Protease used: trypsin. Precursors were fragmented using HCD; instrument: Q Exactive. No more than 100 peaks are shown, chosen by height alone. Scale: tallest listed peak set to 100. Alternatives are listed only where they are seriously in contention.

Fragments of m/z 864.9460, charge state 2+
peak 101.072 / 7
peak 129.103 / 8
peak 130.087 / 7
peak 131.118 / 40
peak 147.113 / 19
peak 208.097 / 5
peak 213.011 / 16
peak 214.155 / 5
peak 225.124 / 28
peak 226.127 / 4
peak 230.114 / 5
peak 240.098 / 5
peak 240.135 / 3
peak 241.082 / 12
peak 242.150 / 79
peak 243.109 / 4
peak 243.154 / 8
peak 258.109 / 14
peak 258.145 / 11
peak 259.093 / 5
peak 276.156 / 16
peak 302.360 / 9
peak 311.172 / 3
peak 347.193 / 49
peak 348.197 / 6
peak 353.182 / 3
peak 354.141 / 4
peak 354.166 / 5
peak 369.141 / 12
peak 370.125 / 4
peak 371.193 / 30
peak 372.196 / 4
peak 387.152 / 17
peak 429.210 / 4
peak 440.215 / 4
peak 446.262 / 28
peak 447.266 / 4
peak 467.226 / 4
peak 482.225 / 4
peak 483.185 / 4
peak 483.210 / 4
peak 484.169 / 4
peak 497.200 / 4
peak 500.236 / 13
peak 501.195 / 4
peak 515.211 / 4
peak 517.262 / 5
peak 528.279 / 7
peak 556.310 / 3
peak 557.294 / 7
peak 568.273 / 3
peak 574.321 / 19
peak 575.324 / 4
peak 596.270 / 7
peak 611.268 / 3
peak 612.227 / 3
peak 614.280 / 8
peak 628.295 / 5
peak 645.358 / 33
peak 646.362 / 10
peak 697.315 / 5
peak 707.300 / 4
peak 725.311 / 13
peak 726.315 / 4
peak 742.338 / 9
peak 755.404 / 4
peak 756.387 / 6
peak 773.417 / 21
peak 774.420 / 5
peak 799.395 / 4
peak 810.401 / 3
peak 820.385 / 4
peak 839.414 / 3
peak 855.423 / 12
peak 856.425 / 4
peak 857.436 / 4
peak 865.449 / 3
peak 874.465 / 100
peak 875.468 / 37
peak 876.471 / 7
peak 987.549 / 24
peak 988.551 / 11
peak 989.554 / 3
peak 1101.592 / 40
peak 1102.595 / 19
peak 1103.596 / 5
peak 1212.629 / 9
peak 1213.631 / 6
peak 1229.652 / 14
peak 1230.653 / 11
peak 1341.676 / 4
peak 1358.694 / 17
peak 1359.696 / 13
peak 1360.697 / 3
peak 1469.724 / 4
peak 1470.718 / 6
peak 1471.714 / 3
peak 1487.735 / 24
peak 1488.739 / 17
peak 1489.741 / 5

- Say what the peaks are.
  147.113  y(1)
276.156  y(2)
347.193  y(3)
446.262  y(4)
574.321  y(5)
645.358  y(6)
773.417  y(7)
874.465  y(8)
987.549  y(9)
1101.592  y(10)
1229.652  y(11)
1358.694  y(12)
1487.735  y(13)
242.150  b(2)
371.193  b(3)
500.236  b(4)
628.295  b(5)
742.338  b(6)
855.423  b(7)
129.103  y(1)-H2O
130.087  y(1)-NH3
258.145  y(2)-H2O
556.310  y(5)-H2O
557.294  y(5)-NH3
755.404  y(7)-H2O
756.387  y(7)-NH3
1212.629  y(11)-NH3
1341.676  y(12)-NH3
1469.724  y(13)-H2O
1470.718  y(13)-NH3
799.395  y(14)-H2O 2+
225.124  b(2)-NH3
353.182  b(3)-H2O
354.166  b(3)-NH3
482.225  b(4)-H2O
483.210  b(4)-NH3
611.268  b(5)-NH3
725.311  b(6)-NH3
214.155  a(2)
230.114  int. TQ
240.098  int. QE-H2O
241.082  int. EE-H2O
243.109  int. QN
258.109  int. QE
259.093  int. EE
369.141  int. QEE-H2O
387.152  int. QEE
429.210  int. TQAQ
501.195  int. EEQN
515.211  int. QEEQ
101.072  immonium Q
226.127  b(2)-NH3 iso1
243.154  b(2) iso1
348.197  y(3) iso1
372.196  b(3) iso1
447.266  y(4) iso1
575.324  y(5) iso1
646.362  y(6) iso1
726.315  b(6)-NH3 iso1
774.420  y(7) iso1
856.425  b(7) iso1
857.436  b(7) iso2
875.468  y(8) iso1
876.471  y(8) iso2
988.551  y(9) iso1
989.554  y(9) iso2
1102.595  y(10) iso1
1103.596  y(10) iso2
1213.631  y(11)-NH3 iso1
1230.653  y(11) iso1
1359.696  y(12) iso1
1360.697  y(12) iso2
1471.714  y(13)-NH3 iso1
1488.739  y(13) iso1
1489.741  y(13) iso2

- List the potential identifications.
  LQEEQNITQAQVAEK
Estimated confidence: very strong

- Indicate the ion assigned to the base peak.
  The signal at m/z 874.465 corresponds to y(8), namely the last 8 residues (TQAQVAEK), charge 1+.

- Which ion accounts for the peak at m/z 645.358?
  The identity of the m/z 645.358 peak is y(6): the last 6 residues (AQVAEK), charge 1+.

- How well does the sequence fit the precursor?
  A theoretical m/z of 864.9418 puts the error at +4.9 ppm.

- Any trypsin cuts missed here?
  There are none.